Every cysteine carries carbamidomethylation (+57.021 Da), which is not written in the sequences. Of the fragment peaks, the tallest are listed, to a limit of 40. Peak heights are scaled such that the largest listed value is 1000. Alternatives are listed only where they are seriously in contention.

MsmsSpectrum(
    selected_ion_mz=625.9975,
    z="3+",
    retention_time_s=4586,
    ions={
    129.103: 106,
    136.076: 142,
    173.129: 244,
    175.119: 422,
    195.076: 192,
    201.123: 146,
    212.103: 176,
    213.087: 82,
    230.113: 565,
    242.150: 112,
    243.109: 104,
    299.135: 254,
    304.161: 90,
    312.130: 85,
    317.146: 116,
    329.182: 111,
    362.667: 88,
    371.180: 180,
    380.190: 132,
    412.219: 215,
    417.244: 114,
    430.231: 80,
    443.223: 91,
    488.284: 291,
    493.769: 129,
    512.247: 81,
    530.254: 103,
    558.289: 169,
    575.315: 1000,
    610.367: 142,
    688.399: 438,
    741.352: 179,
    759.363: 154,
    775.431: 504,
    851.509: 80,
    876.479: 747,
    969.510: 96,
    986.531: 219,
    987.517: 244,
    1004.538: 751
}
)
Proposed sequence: TQSIQNSIQTSISALER [secure, 99%]
Modified residues: none
Chemical formula: C77H134N24O30
Calculated mass: 1874.9698 Da
Matched intensity: 84%
Order not fixed by the main ion series: T1-Q2, N6-S7
Fragment annotation:
y1: 175.119
y2: 304.161
y3: 417.244
y4: 488.284
y5: 575.315
y6: 688.399
y7: 775.431
y8: 876.479
y9: 1004.538
b2: 230.113
b3: 317.146
b4: 430.231
b5: 558.289
b7: 759.363
y9-18: 986.531
y9-17: 987.517
y9-18^2: 493.769
b2-18: 212.103
b2-17: 213.087
b3-18: 299.135
b4-18: 412.219
b7-18: 741.352
int(SI-28): 173.129
int(SI): 201.123
int(IQ): 242.150
int(QN): 243.109
int(QSI): 329.182
int(SIQN): 443.223

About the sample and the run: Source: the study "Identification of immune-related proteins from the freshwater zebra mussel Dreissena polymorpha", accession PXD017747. The origin of the sample is Dreissena polymorpha. The digestion used trypsin. Mass spectrometer used: Q Exactive HF.